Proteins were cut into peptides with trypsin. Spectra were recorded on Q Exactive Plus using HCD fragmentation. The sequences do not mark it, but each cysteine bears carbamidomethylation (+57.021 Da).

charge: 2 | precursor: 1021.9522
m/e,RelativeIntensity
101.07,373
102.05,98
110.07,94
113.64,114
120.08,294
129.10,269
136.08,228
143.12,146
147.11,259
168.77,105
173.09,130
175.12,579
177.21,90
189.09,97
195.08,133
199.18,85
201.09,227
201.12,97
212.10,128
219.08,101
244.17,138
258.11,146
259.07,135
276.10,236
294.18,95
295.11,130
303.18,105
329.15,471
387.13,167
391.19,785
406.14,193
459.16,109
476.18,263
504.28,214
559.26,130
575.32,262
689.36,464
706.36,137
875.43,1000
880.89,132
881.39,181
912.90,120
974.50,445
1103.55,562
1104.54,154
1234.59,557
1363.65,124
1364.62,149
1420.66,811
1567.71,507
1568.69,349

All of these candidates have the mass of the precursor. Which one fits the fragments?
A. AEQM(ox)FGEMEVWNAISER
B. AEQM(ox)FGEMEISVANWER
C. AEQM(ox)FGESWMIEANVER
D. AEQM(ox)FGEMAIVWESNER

A: AEQM(ox)FGEMEVWNAISER.

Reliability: 99%
Identified fragments:
| m/z | ion |
|---|---|
| 101.07 | imm. Q |
| 102.05 | imm. E |
| 120.08 | imm. F |
| 173.09 | a2 |
| 175.12 | y1 |
| 201.09 | b2 |
| 201.12 | internal-IS |
| 258.11 | internal-EQ |
| 276.10 | internal-QM(ox) |
| 329.15 | b3 |
| 391.19 | y3 |
| 459.16 | b4-NH3 |
| 476.18 | b4 |
| 504.28 | y4 |
| 575.32 | y5 |
| 689.36 | y6 |
| 875.43 | y7 |
| 912.90 | y15-H2O 2+ |
| 974.50 | y8 |
| 1103.55 | y9 |
| 1234.59 | y10 |
| 1363.65 | y11 |
| 1420.66 | y12 |
| 1567.71 | y13 |